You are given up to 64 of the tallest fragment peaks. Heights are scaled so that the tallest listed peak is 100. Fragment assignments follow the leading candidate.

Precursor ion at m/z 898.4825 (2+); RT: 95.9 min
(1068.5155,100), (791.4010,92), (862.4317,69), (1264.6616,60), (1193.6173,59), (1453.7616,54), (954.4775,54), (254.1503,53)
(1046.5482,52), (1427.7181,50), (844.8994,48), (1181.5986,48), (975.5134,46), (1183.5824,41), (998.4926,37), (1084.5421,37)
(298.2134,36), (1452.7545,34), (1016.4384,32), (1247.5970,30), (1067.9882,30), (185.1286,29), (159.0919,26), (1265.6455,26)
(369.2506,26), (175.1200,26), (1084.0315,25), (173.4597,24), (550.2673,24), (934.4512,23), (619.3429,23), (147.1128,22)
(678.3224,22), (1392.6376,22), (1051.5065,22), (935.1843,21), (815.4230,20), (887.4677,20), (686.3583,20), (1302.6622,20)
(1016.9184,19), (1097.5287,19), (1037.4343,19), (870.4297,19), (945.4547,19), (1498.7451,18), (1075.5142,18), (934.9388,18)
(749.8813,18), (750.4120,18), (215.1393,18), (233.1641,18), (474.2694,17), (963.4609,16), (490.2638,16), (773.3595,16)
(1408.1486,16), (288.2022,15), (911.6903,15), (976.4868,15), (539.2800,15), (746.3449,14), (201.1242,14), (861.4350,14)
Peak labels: y1 at 147.1128, y5 at 619.3429, y8 at 862.4317, y9 at 975.5134, y10 at 1046.5482, y11 at 1193.6173, y12 at 1264.6616, y13 at 1427.7181, y14 at 1498.7451, y14(2+) at 749.8813, b2 at 185.1286, b3 at 298.2134, b4 at 369.2506, b7 at 750.4120, y12+i at 1265.6455
Likeliest peptide: ALLAYAFALAGN[Deamidated]QDTKK (95%)
Mods: deamidation on N12; Chemical formula: C82H130N20O25; Monoisotopic mass: 1794.9516 Da; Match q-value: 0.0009; Protein match: Alpha-2-macroglobulin-P (A2m, Q6GQT1); Location: 1148-1164; Neutral mass: 1794.950 Da

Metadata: The sample was prepared from Mus musculus. Sample details: material: placental extracellular vesicles; time: embryonic day 10.5; extract: size exclusion chromatography EVs, gel band. Protease for the digest: trypsin. The measurements were made on Orbitrap Fusion.